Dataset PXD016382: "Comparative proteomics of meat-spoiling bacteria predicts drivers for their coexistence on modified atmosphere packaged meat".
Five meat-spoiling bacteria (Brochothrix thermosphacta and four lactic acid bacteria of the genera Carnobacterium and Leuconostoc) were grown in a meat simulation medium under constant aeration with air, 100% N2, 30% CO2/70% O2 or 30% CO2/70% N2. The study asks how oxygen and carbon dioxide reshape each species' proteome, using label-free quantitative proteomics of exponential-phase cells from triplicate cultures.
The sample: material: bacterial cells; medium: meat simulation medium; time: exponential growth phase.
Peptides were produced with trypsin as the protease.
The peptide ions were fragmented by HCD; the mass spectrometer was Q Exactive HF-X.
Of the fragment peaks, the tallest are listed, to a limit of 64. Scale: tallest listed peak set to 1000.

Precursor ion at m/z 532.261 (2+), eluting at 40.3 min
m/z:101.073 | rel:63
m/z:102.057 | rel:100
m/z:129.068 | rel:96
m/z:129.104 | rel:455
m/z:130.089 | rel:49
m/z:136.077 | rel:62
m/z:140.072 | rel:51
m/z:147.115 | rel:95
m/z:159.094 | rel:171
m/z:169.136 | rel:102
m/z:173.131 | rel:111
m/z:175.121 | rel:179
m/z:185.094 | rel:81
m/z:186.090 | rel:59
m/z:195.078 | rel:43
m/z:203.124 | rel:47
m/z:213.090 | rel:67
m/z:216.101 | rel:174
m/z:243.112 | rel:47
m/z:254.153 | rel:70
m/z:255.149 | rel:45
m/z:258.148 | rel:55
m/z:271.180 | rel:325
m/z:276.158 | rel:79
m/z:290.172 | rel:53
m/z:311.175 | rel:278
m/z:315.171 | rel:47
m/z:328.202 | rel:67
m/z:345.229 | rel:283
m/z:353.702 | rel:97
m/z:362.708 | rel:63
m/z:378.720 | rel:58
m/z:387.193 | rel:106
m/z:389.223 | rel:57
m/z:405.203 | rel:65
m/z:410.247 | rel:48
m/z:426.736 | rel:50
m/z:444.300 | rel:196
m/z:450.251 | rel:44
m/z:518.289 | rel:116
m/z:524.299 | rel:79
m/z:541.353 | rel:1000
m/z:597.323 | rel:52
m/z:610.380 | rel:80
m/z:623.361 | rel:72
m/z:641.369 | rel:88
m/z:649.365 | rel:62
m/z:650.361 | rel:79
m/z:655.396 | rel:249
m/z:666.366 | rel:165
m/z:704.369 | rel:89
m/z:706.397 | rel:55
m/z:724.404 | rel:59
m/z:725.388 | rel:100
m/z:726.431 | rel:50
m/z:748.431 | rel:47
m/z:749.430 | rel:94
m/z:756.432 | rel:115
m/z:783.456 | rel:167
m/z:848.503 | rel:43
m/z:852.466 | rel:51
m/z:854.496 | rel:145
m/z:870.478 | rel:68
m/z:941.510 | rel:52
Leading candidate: ETEWLEEK (confidence 0.90)
Modified residues: none | Formula: C47H70N10O18 | Intensity explained: 20% | Protein match: Energy-coupling factor transporter ATP-binding protein EcfA2 (RAK27_12345, A0AAW9JVX3) | Protein positions: 236-243 | Species: Carnobacterium maltaromaticum | Residues whose order the peaks leave open: E1-E3
Ions assigned: 102.06 = a1, 129.10 = y1-H2O, 130.09 = y1-NH3, 147.12 = y1, 159.09 = immonium W, 213.09 = b2-H2O, 258.15 = y2-H2O, 276.16 = y2, 387.19 = y3-H2O, 405.20 = y3, 518.29 = y4, 704.37 = y5
Probably mixed in: EGLKNVTAGANPVGIR, 3+, precursor 532.64. Ions: 175.12 = y1, 345.23 = y3, 444.30 = y4, 541.35 = y5, 641.37 = b6, 655.40 = y6, 726.43 = y7, 783.46 = y8, 854.50 = y9, 870.48 = b9